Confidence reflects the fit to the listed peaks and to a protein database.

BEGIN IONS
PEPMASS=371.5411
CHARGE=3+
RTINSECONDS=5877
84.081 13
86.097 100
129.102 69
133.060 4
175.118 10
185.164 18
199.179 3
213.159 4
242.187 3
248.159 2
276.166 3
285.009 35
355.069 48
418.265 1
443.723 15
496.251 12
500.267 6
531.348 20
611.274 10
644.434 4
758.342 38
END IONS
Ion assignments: 175.118: y1; 276.166: y2; 496.251: y4; 611.274: y5; 758.342: y6; 443.723: y7^2+; 500.267: y8^2+; 199.179: a2; 242.187: LK internal; 84.081: imm K-NH3; 86.097: imm L/I
Matches: {"ILKFDGYTR": 0.99}
Error: -1.0 ppm
Intensity explained: 51%
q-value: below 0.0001
Source protein: DNA topoisomerase 1 (topA, Q88KZ9)
Residues: 434-442
Organism: Pseudomonas putida
Measured neutral mass: 1111.601 Da

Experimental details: The sample analysed here came from Pseudomonas putida KT2440. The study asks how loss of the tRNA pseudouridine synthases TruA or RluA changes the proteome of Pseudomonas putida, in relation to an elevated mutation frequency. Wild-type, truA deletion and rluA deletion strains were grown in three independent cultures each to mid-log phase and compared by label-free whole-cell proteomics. The sample: strain: PaW85 (KT2440 isogenic); material: whole cells; genotype: rluA deletion; medium: M9 glucose + casamino acids; time: mid-log phase. Proteins were subjected to digestion with trypsin. Acquired on LTQ Orbitrap XL.